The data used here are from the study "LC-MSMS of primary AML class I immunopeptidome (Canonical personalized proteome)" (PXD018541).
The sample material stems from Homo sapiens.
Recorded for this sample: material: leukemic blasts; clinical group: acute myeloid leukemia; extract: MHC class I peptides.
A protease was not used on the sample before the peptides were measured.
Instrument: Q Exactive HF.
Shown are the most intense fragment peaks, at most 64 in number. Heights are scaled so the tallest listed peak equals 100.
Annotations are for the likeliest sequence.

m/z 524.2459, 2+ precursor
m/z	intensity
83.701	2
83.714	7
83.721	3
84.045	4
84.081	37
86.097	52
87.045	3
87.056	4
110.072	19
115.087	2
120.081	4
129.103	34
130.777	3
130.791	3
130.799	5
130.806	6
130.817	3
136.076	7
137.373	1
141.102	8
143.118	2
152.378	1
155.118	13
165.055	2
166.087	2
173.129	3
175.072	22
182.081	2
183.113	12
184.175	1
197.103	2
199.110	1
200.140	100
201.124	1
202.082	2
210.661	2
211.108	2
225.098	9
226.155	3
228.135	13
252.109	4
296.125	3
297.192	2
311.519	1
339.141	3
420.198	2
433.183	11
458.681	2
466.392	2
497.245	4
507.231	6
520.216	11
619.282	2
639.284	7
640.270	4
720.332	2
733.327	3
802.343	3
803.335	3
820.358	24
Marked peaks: 200.14 a2, 86.10 Imm-L/I, 820.36 y7, 110.07 Imm-H, 228.14 b2, 183.11 internal IS-H2O, 433.18 y3, 520.22 y4, 225.10 internal SH, 136.08 Imm-Y, 87.06 a1, 252.11 internal HN, 173.13 internal IS-CO, 296.13 y2, 733.33 y6, 803.34 y7-NH3, 802.34 y7-H2O, 339.14 internal SHN, 211.11 b2-NH3, 619.28 y5, 202.08 internal SN, 197.10 internal SH-CO, 182.08 y1, 201.12 internal IS
Top candidate: NISNVSHNY
How sure: secure
Chemical formula: C44H66N14O16
Calculated mass: 1046.4781 Da
Intensity explained: 59%
Bond coverage: 7 of 8
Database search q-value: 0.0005
Protein: Ligand of Numb protein X 2 (LNX2, Q8N448)
Residues whose order the peaks leave open: N1-I2